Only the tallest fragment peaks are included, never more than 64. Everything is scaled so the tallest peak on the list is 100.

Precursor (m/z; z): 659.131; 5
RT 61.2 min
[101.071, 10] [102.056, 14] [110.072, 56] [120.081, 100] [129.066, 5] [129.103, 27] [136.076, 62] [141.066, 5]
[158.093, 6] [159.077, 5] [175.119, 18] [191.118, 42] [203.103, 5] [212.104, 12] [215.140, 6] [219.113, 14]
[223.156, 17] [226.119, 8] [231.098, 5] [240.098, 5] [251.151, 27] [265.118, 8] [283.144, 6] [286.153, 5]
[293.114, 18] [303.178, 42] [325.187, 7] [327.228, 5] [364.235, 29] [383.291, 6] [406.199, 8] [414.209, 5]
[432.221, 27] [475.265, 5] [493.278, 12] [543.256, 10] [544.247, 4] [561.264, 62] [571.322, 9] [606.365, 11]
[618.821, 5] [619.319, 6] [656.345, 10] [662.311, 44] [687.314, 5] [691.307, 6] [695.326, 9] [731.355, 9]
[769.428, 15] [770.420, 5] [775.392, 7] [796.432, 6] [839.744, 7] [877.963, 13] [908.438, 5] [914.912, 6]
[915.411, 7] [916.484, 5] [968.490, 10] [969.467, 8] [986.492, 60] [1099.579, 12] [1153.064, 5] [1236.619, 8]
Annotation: y1 = 175.12 | y2 = 303.18 | y3 = 432.22 | y4 = 561.26 | y5 = 662.31 | y6 = 775.39 | y8 = 986.49 | y9 = 1099.58 | y10^2 = 618.82 | y13^2 = 796.43 | y14^2 = 877.96 | b6 = 691.31 | b12^2 = 695.33 | b15^2 = 914.91 | b18^3 = 731.36 | b19^2 = 1153.06 | y1-17 = 158.09 | y2-17 = 286.15 | y3-18 = 414.21 | y4-18 = 543.26 | y8-18 = 968.49 | y8-17 = 969.47 | a2 = 159.08 | int(AF-28) = 191.12 | int(TE-28) = 203.10 | int(PN) = 212.10 | int(LT) = 215.14 | int(AF) = 219.11 | int(LH-28) = 223.16 | int(TE) = 231.10 | int(LH) = 251.15 | int(YE-28) = 265.12 | int(YE) = 293.11 | int(LPN) = 325.19 | int(ILH) = 364.24 | int(YEI) = 406.20 | int(EILH) = 493.28 | imm(Q) = 101.07 | imm(E) = 102.06 | imm(H) = 110.07 | imm(F) = 120.08 | imm(Y) = 136.08 | y10^2 iso1 = 619.32 | b15^2 iso1 = 915.41
Rank 1: ADNKFN[+0.9840]KEQQNAFYEILHLPNLTEEQR via the M+1 peak (80%) / ADNKFNKEQQN[+0.9840]AFYEILHLPNLTEEQR via the M+1 peak (10%)
From protein: Immunoglobulin G-binding protein A (spa, P38507)
Position in protein: 270-296
Precursor neutral mass: 3290.619 Da (M+1 peak)

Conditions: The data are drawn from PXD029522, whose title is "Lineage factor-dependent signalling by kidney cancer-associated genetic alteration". The sample was obtained from Homo sapiens. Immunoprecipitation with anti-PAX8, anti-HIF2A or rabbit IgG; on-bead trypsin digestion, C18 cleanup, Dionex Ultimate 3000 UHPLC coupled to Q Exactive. The proteins underwent trypsin digestion. MS/MS on Q Exactive, fragmentation by HCD.